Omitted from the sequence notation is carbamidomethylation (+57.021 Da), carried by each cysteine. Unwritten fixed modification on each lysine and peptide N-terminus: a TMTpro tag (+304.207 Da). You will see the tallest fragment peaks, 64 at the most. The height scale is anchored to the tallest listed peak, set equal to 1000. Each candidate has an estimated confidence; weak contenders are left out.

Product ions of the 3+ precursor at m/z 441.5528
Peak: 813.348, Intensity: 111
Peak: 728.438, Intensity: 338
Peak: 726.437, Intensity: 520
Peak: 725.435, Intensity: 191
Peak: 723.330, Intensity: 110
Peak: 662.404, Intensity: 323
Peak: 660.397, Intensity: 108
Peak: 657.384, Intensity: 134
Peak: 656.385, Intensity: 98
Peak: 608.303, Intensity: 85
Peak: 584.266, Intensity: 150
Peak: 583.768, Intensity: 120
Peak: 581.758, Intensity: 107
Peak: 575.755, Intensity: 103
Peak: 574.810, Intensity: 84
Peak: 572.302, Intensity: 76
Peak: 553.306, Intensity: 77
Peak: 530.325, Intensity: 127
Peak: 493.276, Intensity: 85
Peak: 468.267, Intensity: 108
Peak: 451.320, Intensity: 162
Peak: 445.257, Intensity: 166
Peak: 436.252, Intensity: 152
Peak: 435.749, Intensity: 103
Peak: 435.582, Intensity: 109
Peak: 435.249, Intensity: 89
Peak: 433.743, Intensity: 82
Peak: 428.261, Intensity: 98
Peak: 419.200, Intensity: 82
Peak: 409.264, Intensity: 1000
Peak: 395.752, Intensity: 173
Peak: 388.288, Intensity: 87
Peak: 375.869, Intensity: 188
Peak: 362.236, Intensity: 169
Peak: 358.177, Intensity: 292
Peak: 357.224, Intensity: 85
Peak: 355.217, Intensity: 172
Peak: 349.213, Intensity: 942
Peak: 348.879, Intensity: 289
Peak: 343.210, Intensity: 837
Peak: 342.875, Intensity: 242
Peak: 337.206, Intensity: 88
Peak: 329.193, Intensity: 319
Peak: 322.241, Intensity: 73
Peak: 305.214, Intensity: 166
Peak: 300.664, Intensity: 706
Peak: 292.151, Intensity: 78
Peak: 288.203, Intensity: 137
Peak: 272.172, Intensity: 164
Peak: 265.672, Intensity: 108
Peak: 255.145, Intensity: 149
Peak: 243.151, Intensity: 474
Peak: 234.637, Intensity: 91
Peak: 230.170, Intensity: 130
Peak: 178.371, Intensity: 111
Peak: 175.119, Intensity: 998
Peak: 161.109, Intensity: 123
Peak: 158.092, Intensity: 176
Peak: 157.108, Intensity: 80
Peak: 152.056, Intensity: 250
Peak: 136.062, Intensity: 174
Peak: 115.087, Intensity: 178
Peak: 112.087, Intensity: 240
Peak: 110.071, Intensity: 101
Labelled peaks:
imm. R-NH3 112.087
y1-H2O 157.108
y1-NH3 158.092
y1 175.119
y4-NH3^2 234.637
y4^2 243.151
y2-NH3 255.145
y2 272.172
y5-NH3^2 292.151
y5^2 300.664
tag ion 305.214
y3 329.193
y6^2 358.177
b1 362.236
y4-NH3 468.267
b2 493.276
b3 608.303
b4 723.330
y7-NH3 813.348
Rank 1: GMDDDRGPR 99%
Molecular formula: C46[13C]7H88N16[15N]2O19S; Calculated monoisotopic mass: 1321.6369 Da; Precursor error: -0.3 ppm; Explained intensity: 34%; Backbone bonds with an ion: 8 of 8; Organism: Mus musculus; Precursor neutral mass: 1321.637 Da

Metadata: The sample is from Mus musculus. Sample details: material: pancreas tissue; extract: phosphopeptide enrichment (Fe-NTA). Protease: trypsin. Mass spectrometer Orbitrap Fusion Lumos, fragmentation HCD.